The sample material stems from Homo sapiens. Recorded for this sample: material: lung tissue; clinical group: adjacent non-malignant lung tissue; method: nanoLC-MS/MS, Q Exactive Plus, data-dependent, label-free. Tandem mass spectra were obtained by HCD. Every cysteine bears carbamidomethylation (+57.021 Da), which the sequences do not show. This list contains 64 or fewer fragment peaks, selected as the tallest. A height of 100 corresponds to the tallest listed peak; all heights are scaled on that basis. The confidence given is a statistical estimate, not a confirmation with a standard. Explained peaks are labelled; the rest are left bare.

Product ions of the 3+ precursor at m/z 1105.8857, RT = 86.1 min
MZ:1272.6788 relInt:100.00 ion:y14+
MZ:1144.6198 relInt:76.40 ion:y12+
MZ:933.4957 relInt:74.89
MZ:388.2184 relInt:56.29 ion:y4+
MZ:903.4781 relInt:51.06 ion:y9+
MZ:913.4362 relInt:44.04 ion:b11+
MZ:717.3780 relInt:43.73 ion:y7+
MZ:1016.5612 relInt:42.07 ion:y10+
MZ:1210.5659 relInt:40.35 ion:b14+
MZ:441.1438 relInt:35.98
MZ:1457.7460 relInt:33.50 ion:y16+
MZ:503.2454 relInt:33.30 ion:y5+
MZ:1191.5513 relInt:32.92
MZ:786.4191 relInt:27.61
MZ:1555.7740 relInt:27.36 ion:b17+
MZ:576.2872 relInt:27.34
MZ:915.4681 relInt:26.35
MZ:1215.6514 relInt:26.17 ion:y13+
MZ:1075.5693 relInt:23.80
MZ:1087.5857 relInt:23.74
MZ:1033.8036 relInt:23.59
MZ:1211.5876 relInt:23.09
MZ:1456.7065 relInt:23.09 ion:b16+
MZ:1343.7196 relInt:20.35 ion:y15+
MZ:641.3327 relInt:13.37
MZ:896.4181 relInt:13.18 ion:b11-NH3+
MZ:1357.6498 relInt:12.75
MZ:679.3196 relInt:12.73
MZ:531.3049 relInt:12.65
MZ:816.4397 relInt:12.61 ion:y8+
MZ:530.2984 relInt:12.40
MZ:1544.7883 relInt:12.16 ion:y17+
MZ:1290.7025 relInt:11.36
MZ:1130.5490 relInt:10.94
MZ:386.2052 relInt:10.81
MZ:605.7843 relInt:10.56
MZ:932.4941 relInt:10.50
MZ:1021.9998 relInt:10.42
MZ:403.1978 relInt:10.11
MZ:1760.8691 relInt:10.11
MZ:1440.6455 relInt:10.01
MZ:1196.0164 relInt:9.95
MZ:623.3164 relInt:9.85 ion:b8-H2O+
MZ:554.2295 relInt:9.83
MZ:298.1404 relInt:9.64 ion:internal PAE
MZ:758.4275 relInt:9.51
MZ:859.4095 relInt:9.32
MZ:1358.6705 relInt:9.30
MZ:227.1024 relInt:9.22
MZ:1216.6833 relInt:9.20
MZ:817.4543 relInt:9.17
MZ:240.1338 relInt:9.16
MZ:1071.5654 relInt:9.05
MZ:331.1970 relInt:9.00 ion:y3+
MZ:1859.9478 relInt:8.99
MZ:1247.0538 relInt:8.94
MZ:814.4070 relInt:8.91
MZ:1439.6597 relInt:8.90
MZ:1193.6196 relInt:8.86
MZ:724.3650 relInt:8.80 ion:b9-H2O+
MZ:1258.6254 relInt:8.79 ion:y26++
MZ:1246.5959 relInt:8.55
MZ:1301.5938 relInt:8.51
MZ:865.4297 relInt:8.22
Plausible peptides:
* GAGLEGGVTGNPAEFVVNTSNAGAGALSVTIDGPSK picked at isotope +1	likely
* GAGLEGGVTGNPAEFVVN[Deamidated]TSNAGAGALSVTIDGPSK	long shot
Deamidation and a 13C precursor both add about 1 Da.
From protein: Filamin-A (FLNA, P21333)
Residues: 2436-2471
Observed mass: 3314.635 Da (M+1 peak)